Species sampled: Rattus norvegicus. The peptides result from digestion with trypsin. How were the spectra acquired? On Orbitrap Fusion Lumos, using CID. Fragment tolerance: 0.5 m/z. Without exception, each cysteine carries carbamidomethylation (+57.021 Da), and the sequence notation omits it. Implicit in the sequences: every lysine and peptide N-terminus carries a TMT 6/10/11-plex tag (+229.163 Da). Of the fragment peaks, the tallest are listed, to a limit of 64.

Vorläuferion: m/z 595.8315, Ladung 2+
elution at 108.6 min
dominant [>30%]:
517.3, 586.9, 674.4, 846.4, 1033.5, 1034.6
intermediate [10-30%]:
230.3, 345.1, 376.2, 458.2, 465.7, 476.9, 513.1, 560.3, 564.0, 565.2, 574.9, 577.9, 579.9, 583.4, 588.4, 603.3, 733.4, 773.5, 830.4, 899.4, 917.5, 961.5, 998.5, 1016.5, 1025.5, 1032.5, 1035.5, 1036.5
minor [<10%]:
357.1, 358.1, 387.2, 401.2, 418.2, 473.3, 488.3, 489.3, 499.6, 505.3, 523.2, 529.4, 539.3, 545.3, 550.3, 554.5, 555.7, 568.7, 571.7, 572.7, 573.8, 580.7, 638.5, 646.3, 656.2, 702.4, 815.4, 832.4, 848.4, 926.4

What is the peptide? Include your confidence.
{"DLSEVGSVR": "confident"}

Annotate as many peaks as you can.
{"b1": 345.1, "y4-NH3": 401.2, "y4": 418.2, "b2": 458.2, "y5": 517.3, "b3": 545.3, "precursor-H2O 2+": 586.9, "y6": 646.3, "b4-H2O": 656.2, "b4": 674.4, "y7": 733.4, "b5": 773.5, "b6": 830.4, "y8": 846.4, "b7-H2O": 899.4, "b7": 917.5, "b8-H2O": 998.5, "b8": 1016.5}

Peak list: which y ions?
y4, y5, y6, y7 and y8.

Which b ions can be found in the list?
b1, b2, b3, b4, b5, b6, b7 and b8.

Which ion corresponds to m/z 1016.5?
m/z 1016.5 is labelled b8, which refers to the first 8 residues (DLSEVGSV), charge 1+.

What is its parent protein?
Plectin (Plec, P30427), residues 3480 to 3488; it is shared, with other genes numbering 1.